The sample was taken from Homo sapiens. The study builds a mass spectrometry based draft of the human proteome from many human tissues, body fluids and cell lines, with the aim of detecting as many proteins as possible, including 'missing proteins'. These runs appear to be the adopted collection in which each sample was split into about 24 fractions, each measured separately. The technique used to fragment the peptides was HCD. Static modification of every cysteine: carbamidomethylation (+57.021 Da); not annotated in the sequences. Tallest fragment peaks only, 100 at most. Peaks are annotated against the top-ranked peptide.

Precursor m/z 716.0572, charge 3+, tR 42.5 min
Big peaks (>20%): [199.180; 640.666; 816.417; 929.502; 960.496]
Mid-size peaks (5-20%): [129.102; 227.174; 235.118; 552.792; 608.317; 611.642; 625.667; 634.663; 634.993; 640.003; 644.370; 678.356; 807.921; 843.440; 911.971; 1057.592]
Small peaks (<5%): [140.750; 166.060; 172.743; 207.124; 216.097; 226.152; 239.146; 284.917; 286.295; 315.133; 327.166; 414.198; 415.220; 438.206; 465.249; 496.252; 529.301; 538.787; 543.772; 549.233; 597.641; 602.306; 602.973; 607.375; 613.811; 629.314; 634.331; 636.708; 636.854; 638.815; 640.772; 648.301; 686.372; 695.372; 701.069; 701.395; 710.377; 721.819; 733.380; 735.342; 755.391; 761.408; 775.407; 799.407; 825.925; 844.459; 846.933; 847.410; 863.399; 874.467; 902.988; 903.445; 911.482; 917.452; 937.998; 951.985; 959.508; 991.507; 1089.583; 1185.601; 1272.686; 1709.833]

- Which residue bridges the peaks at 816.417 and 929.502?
  Observed difference: 113.085. Matching residue: leucine or isoleucine (L/I). Residue mass: 113.084.

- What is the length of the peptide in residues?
  19 residues.

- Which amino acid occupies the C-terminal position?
  The residue is leucine or isoleucine (L/I).

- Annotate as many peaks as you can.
  y5 644.370, y7 +GD 816.417, y8 +I 929.502, y8++ 465.249, y9 +K 1057.592, y9++ 529.301, y11 +SQ 1272.686, y14++ +NEV 807.921, y15++ +A 843.440, y16++ +H 911.971, y16+++ 608.317, y17++ +P 960.496, y17+++ 640.666, y18+++ +L 678.356, b2 +LL 227.174, b7 775.407, b8 +V 874.467, y8-H2O 911.482, y17-NH3++ 951.985, a2 199.180, parent-NH3+++ 710.377, int PH-CO 207.124, int SQ 216.097, int PH 235.118, int ANEV 414.198

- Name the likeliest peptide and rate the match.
  LLPHANEVSQKIGDNLREL
Conf.: 99%